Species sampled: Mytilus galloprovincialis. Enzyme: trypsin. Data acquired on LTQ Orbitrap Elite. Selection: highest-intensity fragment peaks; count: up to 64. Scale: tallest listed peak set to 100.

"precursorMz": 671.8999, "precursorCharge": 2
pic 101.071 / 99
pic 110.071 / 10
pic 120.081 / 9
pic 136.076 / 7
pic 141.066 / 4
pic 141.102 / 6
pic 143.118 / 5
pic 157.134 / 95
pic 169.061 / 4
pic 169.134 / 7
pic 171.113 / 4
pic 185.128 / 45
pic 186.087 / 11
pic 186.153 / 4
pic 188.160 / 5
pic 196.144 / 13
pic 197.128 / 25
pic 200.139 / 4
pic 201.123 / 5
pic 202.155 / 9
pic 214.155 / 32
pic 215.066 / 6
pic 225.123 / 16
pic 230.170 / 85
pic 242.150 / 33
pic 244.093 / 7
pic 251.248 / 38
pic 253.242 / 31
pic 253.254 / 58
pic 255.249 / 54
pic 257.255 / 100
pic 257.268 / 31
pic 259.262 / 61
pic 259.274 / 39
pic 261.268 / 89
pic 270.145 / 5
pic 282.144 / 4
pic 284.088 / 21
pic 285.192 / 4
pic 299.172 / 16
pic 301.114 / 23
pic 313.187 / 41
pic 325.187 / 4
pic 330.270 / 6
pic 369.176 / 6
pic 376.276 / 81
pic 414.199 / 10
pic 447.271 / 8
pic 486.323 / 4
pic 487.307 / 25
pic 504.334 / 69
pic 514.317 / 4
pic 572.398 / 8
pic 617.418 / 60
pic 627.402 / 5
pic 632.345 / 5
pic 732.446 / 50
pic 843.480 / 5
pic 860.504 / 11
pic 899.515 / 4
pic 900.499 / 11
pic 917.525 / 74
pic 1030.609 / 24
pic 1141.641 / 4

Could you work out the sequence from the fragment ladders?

The precursor is at m/z 671.8999, its charge is 2+, and its neutral mass is 1341.785 Da.

y ladder as read from the C-terminus, with water plus a proton (19.018) as the base:
y1 376.276: +357.258 = K(+229.16)
y2 504.334: +128.058 = Q
y3 617.418: +113.084 = L/I
y4 732.446: +115.028 = D
y5 860.504: +128.058 = Q
y6 917.525: +57.021 = G
y7 1030.609: +113.084 = L/I
Mass difference, last y ion to MH+: 312.18 = tentatively R + R

Stepping through the b ions from the N-terminus, beginning from a proton (1.007):
b2 185.128: +184.121 = possibly A + L/I
b3 313.187: +128.059 = Q

Putting the steps together: [gap 184.121]QLGQDLQK(tmt). This is not a full sequence. Each L may be isoleucine.

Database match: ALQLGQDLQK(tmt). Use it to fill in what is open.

AL weighs 184.121, for the gap of 184.121.
The peptide's calculated mass is 1341.782 Da.

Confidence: 99%
Labelled peaks:
101.07 → Imm-Q
157.13 → a2
185.13 → b2
230.17 → tag ion
285.19 → a3
299.17 → int QLG
301.11 → int GQD
313.19 → b3
376.28 → y1
414.20 → int LGQD
486.32 → y2-18
487.31 → y2-17
504.33 → y2
617.42 → y3
732.45 → y4
843.48 → y5-17
860.50 → y5
899.52 → y6-18
900.50 → y6-17
917.53 → y6
1030.61 → y7
1141.64 → y8-17